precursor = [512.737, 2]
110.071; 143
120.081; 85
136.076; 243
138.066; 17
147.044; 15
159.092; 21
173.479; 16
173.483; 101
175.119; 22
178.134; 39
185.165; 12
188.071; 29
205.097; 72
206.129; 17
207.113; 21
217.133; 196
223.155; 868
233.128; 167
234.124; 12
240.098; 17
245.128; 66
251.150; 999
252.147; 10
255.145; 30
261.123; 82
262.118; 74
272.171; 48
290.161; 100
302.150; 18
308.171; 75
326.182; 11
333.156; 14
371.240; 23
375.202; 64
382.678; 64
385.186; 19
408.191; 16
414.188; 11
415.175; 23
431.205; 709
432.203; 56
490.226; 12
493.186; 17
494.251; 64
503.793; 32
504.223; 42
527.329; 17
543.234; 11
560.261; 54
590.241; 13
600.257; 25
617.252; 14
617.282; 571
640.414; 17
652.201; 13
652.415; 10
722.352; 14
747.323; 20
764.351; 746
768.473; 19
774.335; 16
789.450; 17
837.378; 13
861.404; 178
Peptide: YPFGQC(cam)PR
Estimated confidence: 0.99
Modifications: carbamidomethylation on C6; Molecular formula: C46H65N13O12S; Calculated monoisotopic mass: 1023.4596 Da; Intensity explained: 55%; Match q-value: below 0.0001; Neutral mass: 1023.459 Da
Peak assignments:
m/z 175.119: y1
m/z 272.171: y2
m/z 432.203: y3
m/z 560.261: y4
m/z 617.282: y5
m/z 764.351: y6
m/z 382.678: y6^2
m/z 861.404: y7
m/z 431.205: y7^2
m/z 261.123: b2
m/z 408.191: b3
m/z 255.145: y2-NH3
m/z 414.188: y3-H2O
m/z 415.175: y3-NH3
m/z 543.234: y4-NH3
m/z 600.257: y5-NH3
m/z 747.323: y6-NH3
m/z 233.128: a2
m/z 504.223: precursor-NH3^2
m/z 205.097: internal FG
m/z 217.133: internal PF-CO
m/z 245.128: internal PF
m/z 302.150: internal PFG
m/z 333.156: internal FGQ
m/z 493.186: internal FGQC(cam)
m/z 590.241: internal PFGQC(cam)
m/z 120.081: immonium F
m/z 136.076: immonium Y

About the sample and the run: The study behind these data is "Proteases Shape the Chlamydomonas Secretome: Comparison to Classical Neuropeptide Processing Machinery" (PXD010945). The sample was taken from Chlamydomonas reinhardtii. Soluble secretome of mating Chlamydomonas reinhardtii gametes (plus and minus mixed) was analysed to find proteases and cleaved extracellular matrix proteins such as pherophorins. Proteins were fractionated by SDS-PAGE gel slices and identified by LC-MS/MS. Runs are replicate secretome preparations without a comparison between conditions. The digest was prepared with trypsin. The mass spectrometer used was Orbitrap Fusion, with HCD as the fragmentation method.